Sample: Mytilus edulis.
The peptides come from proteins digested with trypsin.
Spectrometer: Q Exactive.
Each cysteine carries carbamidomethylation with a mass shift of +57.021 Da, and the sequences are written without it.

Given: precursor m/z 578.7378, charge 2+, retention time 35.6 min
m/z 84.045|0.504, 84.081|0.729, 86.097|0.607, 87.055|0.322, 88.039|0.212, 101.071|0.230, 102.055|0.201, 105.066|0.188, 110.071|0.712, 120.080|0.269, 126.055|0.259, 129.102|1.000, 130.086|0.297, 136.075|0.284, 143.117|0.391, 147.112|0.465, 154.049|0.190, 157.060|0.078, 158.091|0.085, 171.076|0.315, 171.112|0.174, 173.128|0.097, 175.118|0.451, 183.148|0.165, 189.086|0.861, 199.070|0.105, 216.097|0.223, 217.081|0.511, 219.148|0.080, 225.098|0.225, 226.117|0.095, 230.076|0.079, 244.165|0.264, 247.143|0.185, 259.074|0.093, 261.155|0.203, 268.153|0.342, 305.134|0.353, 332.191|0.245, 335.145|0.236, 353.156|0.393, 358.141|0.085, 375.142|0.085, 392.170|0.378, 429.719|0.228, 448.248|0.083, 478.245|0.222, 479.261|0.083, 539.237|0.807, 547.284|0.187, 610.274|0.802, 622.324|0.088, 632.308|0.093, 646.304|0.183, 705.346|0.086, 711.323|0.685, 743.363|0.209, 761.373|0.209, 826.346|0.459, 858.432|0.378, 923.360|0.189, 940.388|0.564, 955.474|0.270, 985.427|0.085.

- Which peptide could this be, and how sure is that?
  SENDTAFGCR
How sure: 0.99

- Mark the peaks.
  immonium E-H2O	84.045
immonium N	87.055
immonium D	88.039
immonium E	102.055
immonium F	120.080
y1-NH3	158.091
y1	175.118
a2	189.086
b2-H2O	199.070
b2	217.081
y2	335.145
y3-NH3	375.142
y3	392.170
y4	539.237
y5	610.274
y6	711.323
y7	826.346
y8-NH3	923.360
y8	940.388
Apparently also in the isolation window: HSQPISQPPDVTNNAK (3+, m/z 578.29): y1 147.112, b2 225.098, y3 332.191, b3 353.156, y5 547.284, y7 761.373, y8 858.432